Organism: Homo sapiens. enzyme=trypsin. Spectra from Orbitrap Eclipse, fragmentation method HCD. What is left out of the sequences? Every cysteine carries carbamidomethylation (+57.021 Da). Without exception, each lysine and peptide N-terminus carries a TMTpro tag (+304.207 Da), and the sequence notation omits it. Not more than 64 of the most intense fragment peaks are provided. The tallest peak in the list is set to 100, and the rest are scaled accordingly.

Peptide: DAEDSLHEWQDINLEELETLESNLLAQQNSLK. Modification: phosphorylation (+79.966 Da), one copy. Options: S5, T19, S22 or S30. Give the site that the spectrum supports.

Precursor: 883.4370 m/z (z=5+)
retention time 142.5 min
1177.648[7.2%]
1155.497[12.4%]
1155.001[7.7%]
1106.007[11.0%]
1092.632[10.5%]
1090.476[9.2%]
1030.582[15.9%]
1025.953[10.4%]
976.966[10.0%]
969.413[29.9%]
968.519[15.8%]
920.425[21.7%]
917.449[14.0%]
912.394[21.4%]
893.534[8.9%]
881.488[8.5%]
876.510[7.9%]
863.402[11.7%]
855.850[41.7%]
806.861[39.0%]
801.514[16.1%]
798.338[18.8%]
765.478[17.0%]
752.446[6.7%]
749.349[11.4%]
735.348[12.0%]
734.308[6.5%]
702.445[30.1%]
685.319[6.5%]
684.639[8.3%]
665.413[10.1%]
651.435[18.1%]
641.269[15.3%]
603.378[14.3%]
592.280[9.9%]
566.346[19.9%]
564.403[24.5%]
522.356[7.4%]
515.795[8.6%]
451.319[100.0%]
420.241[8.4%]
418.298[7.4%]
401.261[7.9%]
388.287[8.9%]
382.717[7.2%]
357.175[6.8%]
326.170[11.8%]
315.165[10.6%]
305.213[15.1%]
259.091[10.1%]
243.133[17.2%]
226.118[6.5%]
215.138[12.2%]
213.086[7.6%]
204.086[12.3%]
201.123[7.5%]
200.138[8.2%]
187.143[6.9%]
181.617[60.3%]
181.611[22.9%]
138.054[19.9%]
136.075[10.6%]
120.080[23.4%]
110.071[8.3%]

It is S5, and not T19, that fits b(11)(2+) at 855.850, b(12)(2+) at 912.394 and b(13)(2+) at 969.413. S5 fits b(11)(2+) at 855.850, b(12)(2+) at 912.394 and b(13)(2+) at 969.413; the alternative, S22, fails to. The assignment to S5 agrees with b(11)(2+) at 855.850, b(12)(2+) at 912.394 and b(13)(2+) at 969.413, while the assignment to S30 does not. The modification resides on S5; written in full, DAEDS(ph)LHEWQDINLEELETLESNLLAQQNSLK.

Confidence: very strong
Assigned peaks:
mz,ion
110.071,imm(H)
187.143,int. TL-CO
201.123,int. SL
215.138,int. TL
243.133,int. LE
259.091,int. EE
305.213,cleaved tag
315.165,int. SNL
357.175,int. QDI
420.241,b(1)
451.319,y(1)
564.403,y(2)
592.280,b(8)-H3PO4(2+)
641.269,b(8)(2+)
651.435,y(3)
685.319,b(9)-H3PO4(2+)
734.308,b(9)(2+)
735.348,b(4)
749.349,b(10)-H3PO4(2+)
765.478,y(4)
798.338,b(10)(2+)
806.861,b(11)-H3PO4(2+)
855.850,b(11)(2+)
863.402,b(12)-H3PO4(2+)
876.510,y(5)-NH3
893.534,y(5)
912.394,b(12)(2+)
917.449,b(6)-H3PO4
920.425,b(13)-H3PO4(2+)
969.413,b(13)(2+)
976.966,b(14)-H3PO4(2+)
1025.953,b(14)(2+)
1090.476,b(15)(2+)
1092.632,y(7)
1106.007,b(16)-H3PO4(2+)
1155.001,b(16)(2+)
1155.497,b(16)(2+) M+1